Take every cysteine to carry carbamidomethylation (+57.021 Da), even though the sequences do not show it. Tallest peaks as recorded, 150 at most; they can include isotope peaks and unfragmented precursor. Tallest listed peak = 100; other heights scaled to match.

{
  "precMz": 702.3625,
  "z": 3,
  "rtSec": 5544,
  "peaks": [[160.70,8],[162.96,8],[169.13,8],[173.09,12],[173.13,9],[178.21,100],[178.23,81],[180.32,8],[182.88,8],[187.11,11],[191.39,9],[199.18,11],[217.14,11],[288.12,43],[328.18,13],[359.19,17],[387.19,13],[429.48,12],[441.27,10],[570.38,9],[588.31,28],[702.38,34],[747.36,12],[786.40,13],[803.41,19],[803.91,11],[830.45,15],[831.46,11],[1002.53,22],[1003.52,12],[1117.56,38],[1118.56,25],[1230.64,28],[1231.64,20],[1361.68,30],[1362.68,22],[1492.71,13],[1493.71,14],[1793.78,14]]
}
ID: TADVIIMMLDATK[+114.0429]GEVQR, probability 99%
Chemical formula: C88H153N25O30S2 | Precursor error: +0.0 ppm | Bonds covered: 11 of 17 | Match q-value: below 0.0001 | Protein match: Developmentally-regulated GTP-binding protein 2 (DRG2, P55039) | Protein's organism: Homo sapiens | Stretches of unproven order: T1-A2, A11-T12, G14-R18
Annotation: {"173.09": "b2", "288.12": "b3", "359.19": "a4", "387.19": "b4", "441.27": "internal DVII", "588.31": "y5", "803.41": "y13^2", "803.91": "y13^2 iso1", "830.45": "y6", "1002.53": "y8", "1117.56": "y9", "1118.56": "y9 iso1", "1230.64": "y10", "1231.64": "y10 iso1", "1361.68": "y11", "1362.68": "y11 iso1", "1492.71": "y12", "1493.71": "y12 iso1"}

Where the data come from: Organism of origin: Homo sapiens. Experimental condition: strain: HEK293T; material: cells; genotype: mysterin wild type overexpression; extract: K-ε-GG ubiquitin remnant peptide enrichment. Enzymatic digestion was performed using trypsin. For these measurements the instrument was Orbitrap Fusion Lumos and fragmentation was done by HCD.